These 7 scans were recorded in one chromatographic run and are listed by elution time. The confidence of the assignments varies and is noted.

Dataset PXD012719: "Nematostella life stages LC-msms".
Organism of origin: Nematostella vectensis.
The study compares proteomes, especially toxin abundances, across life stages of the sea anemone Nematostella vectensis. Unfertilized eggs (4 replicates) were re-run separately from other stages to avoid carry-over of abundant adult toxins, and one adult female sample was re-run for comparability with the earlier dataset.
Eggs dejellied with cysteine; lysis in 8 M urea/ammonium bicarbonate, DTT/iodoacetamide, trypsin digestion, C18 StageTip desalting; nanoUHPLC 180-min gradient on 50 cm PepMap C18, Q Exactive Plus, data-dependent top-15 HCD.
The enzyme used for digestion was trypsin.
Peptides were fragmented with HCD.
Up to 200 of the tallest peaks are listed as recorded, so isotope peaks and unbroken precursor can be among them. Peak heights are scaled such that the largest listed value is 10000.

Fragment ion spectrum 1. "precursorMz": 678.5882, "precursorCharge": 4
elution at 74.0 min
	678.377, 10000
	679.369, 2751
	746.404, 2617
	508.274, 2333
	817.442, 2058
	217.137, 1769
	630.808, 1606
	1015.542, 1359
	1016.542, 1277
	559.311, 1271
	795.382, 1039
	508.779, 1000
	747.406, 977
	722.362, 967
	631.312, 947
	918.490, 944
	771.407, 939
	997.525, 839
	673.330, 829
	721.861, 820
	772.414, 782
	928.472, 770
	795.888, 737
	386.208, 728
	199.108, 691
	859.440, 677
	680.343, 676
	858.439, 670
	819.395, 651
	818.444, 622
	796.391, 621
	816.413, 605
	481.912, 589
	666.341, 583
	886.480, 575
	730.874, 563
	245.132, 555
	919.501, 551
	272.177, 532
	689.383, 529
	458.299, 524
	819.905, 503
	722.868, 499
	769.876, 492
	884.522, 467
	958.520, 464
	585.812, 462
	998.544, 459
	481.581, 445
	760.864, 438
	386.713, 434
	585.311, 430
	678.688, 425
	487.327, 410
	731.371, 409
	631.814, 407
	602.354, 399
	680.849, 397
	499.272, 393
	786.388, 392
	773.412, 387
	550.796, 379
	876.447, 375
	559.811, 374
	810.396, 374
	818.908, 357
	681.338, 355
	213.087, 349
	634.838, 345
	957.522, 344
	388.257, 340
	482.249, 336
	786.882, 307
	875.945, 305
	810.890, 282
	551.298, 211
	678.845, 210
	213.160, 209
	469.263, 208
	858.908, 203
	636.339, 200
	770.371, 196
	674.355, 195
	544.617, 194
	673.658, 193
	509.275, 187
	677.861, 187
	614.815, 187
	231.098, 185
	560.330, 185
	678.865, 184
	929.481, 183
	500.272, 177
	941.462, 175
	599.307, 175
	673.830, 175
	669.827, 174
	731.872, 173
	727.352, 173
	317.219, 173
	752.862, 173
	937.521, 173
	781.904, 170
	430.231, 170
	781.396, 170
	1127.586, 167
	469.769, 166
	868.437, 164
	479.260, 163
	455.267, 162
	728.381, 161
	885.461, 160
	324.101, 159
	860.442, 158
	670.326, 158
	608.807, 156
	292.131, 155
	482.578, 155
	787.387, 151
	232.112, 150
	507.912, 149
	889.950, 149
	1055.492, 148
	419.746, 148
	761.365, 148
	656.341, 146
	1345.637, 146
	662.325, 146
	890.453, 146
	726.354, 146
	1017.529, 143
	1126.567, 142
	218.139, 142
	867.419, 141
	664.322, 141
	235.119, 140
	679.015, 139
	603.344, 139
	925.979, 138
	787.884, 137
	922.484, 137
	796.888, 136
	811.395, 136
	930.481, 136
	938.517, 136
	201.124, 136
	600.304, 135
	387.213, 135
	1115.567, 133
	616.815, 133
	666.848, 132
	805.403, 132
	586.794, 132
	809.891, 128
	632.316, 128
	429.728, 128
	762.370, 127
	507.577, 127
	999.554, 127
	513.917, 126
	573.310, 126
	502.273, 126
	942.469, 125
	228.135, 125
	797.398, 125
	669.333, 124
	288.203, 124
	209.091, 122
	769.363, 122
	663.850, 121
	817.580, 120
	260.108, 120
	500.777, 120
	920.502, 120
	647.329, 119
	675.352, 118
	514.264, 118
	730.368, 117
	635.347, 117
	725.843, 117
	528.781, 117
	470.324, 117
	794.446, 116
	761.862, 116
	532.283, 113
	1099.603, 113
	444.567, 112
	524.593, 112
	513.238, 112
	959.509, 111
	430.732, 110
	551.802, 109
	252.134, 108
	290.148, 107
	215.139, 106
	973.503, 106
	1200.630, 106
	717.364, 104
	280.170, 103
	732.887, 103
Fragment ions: no ion series assigned
First choice: unknown

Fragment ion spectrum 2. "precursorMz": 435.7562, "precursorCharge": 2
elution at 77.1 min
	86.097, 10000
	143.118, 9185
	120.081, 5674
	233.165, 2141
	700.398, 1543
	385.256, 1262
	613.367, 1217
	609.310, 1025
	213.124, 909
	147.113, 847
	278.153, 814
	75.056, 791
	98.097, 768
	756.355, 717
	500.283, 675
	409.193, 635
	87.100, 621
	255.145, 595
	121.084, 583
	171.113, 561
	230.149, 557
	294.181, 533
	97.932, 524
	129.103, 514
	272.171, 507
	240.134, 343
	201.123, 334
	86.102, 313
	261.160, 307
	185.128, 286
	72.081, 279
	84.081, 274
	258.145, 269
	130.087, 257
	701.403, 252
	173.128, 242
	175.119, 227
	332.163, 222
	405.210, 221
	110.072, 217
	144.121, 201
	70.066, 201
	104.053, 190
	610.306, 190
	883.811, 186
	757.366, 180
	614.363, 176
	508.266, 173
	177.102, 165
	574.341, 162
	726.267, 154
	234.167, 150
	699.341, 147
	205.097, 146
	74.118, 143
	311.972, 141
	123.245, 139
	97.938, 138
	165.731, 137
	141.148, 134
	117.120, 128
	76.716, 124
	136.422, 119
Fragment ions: {"175.119": "y1 +R", "272.171": "y2 +P", "613.367": "y5 +VLE", "700.398": "y6 +S", "171.113": "b2 +AV", "258.145": "b3 +S", "255.145": "y2-NH3", "240.134": "b3-H2O", "143.118": "a2", "230.149": "a3", "70.066": "P immonium", "72.081": "V immonium", "86.097": "L/I immonium", "87.100": "L/I immonium isotope", "144.121": "a2 isotope", "701.403": "y6 isotope"}
First choice: AVSVLEPR
ID confidence: very weak, 25%

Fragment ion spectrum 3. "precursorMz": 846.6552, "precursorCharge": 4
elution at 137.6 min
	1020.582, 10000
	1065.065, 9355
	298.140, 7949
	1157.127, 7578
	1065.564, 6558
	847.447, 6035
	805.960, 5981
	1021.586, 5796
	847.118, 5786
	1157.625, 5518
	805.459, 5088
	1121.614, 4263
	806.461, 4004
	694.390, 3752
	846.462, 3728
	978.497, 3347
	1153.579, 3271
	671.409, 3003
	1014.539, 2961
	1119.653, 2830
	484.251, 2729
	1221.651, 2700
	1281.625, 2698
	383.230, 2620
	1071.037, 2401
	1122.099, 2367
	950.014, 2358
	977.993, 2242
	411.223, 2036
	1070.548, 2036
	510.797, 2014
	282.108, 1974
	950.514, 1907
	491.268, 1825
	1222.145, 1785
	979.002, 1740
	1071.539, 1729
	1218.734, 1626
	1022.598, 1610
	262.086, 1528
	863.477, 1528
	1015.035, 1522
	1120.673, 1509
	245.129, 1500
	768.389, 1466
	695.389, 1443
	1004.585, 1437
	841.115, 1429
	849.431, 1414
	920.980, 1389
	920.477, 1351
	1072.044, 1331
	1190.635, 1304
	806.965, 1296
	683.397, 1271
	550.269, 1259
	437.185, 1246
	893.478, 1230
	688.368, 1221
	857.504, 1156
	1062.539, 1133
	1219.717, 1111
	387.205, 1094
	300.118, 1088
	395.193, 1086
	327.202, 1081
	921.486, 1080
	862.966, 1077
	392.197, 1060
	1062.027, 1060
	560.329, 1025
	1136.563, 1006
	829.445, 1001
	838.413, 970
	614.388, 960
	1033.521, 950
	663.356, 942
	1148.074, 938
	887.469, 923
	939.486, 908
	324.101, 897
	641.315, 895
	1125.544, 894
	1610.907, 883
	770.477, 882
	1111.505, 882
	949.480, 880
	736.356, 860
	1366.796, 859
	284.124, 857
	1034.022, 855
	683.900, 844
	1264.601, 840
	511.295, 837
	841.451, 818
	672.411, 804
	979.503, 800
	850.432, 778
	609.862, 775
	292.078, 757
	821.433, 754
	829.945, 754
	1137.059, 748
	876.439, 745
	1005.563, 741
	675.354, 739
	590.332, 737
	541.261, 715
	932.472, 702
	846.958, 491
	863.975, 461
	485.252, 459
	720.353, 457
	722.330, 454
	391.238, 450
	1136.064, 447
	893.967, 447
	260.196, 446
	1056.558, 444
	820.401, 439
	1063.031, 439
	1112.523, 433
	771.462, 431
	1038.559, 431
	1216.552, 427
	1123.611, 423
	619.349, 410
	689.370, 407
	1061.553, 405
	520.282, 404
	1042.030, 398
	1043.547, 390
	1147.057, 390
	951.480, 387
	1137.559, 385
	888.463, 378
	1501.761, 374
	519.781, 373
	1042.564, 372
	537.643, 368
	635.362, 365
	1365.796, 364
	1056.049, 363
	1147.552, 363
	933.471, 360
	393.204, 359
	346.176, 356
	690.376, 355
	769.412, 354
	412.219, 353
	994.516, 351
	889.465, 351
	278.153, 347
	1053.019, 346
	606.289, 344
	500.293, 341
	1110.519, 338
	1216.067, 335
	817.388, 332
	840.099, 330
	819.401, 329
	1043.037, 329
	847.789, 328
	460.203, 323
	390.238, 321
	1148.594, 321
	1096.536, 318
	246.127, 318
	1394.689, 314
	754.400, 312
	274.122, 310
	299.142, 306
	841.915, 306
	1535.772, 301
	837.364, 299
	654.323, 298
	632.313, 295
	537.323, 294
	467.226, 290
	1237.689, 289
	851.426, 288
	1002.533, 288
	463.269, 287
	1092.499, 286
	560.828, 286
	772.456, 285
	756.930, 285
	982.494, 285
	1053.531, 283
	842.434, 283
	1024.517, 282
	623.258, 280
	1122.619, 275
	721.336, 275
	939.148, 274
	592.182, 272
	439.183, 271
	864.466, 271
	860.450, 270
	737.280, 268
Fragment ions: no ion series assigned
First choice: unassigned

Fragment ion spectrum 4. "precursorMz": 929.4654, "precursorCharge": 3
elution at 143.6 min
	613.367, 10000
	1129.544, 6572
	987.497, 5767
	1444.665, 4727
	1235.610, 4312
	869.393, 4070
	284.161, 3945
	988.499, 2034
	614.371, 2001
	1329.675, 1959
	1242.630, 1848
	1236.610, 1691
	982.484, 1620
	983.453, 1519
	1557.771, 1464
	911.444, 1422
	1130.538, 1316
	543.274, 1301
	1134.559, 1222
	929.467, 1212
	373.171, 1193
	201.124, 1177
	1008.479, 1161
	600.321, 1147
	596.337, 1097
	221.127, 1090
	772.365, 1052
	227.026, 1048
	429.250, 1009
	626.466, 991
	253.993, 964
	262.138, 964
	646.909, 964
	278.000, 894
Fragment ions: no ion series assigned
First choice: no confident match

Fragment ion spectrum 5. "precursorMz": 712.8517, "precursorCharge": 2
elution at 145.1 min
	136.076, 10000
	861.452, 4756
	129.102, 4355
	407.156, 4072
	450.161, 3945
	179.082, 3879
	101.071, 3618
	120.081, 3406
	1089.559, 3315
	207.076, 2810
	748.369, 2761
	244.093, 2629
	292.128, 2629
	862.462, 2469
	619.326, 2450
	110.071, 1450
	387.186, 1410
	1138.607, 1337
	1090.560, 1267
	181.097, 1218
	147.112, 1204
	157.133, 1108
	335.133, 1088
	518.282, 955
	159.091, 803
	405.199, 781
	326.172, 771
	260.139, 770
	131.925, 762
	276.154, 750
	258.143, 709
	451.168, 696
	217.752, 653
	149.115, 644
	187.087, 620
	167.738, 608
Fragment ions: no ion series assigned
First choice: no confident match

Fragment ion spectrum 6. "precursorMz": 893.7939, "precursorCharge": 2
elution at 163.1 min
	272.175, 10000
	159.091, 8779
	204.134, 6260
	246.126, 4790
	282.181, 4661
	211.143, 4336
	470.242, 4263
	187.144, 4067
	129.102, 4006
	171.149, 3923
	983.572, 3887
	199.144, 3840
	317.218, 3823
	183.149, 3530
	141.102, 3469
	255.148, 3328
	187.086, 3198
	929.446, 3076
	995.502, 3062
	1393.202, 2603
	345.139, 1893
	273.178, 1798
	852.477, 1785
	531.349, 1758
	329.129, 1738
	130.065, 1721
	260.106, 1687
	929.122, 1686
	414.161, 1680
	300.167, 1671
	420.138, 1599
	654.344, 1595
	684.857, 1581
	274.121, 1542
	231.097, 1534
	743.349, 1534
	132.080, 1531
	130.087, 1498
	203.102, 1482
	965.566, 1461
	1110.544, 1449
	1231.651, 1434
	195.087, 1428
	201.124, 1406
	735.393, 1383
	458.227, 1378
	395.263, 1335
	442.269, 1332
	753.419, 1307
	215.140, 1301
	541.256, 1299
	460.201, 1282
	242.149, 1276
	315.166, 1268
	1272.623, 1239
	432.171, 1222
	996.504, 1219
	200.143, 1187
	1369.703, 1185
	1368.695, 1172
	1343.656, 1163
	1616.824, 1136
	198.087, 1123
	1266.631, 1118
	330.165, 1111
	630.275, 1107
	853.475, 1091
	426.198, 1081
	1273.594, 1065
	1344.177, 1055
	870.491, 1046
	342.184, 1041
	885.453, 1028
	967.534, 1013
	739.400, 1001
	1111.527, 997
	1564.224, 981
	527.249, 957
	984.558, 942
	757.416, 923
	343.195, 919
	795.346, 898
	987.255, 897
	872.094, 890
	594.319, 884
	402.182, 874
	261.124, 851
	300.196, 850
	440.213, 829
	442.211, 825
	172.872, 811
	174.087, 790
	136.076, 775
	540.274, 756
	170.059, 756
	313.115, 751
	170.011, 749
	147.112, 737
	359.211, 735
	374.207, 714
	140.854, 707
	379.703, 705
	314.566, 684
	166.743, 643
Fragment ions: no ion series assigned
First choice: no peptide assigned

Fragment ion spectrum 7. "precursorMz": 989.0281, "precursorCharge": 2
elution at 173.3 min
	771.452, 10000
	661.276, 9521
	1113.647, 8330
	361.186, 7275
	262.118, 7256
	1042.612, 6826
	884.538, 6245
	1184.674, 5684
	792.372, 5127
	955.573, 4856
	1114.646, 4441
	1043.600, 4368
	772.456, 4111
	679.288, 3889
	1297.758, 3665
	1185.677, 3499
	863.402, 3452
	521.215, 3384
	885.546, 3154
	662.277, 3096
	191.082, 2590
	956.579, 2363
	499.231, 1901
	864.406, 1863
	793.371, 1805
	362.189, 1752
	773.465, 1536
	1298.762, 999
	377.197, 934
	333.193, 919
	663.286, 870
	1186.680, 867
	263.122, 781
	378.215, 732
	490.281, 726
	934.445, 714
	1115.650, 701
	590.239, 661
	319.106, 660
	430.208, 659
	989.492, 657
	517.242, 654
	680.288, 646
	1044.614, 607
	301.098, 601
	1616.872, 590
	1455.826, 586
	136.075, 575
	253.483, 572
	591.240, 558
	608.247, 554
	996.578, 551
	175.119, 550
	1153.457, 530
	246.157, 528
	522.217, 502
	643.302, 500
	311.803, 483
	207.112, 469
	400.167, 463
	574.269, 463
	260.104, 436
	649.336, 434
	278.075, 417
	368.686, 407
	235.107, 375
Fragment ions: no ion series assigned
First choice: no reliable match